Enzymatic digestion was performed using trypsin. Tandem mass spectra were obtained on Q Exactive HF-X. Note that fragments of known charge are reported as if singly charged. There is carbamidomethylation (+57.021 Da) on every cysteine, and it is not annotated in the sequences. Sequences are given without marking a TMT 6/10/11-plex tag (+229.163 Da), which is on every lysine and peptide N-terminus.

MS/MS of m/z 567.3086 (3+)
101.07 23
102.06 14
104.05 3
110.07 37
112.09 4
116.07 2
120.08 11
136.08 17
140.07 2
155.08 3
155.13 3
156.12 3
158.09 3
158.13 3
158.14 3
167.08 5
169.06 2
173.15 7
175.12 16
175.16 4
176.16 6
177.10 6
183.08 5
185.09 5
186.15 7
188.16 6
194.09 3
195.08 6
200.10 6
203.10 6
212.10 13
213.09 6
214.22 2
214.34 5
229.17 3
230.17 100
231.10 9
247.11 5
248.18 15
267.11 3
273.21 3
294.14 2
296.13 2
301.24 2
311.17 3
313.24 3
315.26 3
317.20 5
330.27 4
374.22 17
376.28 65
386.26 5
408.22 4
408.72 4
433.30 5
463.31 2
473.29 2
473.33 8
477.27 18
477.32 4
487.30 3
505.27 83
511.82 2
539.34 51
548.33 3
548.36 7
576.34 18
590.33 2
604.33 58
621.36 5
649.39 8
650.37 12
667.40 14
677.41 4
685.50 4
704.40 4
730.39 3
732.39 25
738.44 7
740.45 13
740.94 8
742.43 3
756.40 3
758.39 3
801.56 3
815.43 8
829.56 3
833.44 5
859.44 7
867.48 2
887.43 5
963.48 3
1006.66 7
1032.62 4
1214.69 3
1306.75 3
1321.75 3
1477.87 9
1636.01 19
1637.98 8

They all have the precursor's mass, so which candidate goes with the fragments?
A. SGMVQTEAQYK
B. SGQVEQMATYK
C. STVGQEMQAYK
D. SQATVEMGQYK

A
The b and y ion matches total 11 for A, 5 for B, 4 for C and 4 for D.

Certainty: 0.99
Peak labels: y1 at 376.28, y2 at 539.34, y3 at 667.40, y4 at 738.44, y5 at 867.48, b1 at 317.20, b2 at 374.22, b3 at 505.27, b4 at 604.33, b5 at 732.39, b6 at 833.44, y3-H2O at 649.39, y3-NH3 at 650.37, b6-H2O at 815.43, a3 at 477.27, a4 at 576.34, a5 at 704.40, internal-AQ at 200.10, internal-TE-CO at 203.10, internal-TE-H2O at 213.09, internal-TE at 231.10, Imm-Q at 101.07, Imm-E at 102.06, Imm-M at 104.05, Imm-Y at 136.08, intact tag at 230.17